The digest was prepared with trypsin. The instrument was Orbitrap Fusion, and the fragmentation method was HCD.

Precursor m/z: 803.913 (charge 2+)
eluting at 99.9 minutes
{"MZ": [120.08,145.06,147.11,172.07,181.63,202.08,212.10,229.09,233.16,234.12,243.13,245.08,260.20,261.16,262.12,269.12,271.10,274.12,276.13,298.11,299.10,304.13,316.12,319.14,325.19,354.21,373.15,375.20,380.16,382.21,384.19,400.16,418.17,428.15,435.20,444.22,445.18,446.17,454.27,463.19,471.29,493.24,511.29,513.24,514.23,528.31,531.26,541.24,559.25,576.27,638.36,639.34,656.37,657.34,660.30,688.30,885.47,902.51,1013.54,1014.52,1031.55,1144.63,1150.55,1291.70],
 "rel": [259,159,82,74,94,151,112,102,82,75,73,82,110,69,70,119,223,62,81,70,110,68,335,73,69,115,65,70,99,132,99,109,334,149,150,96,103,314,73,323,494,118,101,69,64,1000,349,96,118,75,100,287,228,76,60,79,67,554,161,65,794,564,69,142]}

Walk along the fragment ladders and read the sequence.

The precursor at m/z 803.913 with charge 2+ has a neutral mass of 1605.811 Da.

y series, reading in from the C-terminus, initial value water plus a proton (19.018):
y1 147.11: +128.09 = K
y2 260.20: +113.09 = L/I
y4 471.29: +211.09 = a gap that may be N + P (this step gives no order)
y5 528.31: +57.02 = G
y6 656.37: +128.06 = Q
y8 902.51: +246.14 = a gap that may be F + V (this step gives no order)
y9 1031.55: +129.04 = E
y10 1144.63: +113.08 = L/I
y11 1291.70: +147.07 = F
The gap from the last y ion to the whole peptide (MH+) is 315.12, which corresponds to a gap that may be E + W (this step gives no order)

The b-ion series, read from the N-terminus, with a start of 1.007 (one proton):
b2 145.06: +144.05 = a gap that may be G + S (this step gives no order)
b3 202.08: +57.02 = G
b4 316.12: +114.04 = N
b5 463.19: +147.07 = F
b6 576.27: +113.08 = L/I

That gives [gap 144.05]GNFLE[gap 246.14]QG[gap 211.09]LK; these steps do not settle the rest. Any L could be I.

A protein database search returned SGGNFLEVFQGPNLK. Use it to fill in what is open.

144.05: SG, 144.053 by calculation
246.14: VF, 246.137 by calculation
211.09: PN, 211.096 by calculation
Total: 1605.815 Da calculated, 1605.811 Da from the precursor.

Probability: 99%
Marked peaks:
120.08	imm F
145.06	b2
147.11	y1
172.07	internal GN
202.08	b3
212.10	internal PN
229.09	internal GGN
233.16	internal FL-CO
234.12	internal NF-CO
243.13	internal LE
260.20	y2
261.16	internal FL
262.12	internal NF
269.12	internal GPN
276.13	internal FQ
298.11	b4-H2O
299.10	b4-NH3
316.12	b4
319.14	internal GNF
325.19	internal PNL
375.20	internal NFL
382.21	internal GPNL
435.20	a5
445.18	b5-H2O
446.17	b5-NH3
454.27	y4-NH3
463.19	b5
471.29	y4
511.29	y5-NH3
528.31	y5
559.25	b6-NH3
576.27	b6
639.34	y6-NH3
656.37	y6
688.30	b7-NH3
902.51	y8
1013.54	y9-H2O
1014.52	y9-NH3
1031.55	y9
1144.63	y10
1291.70	y11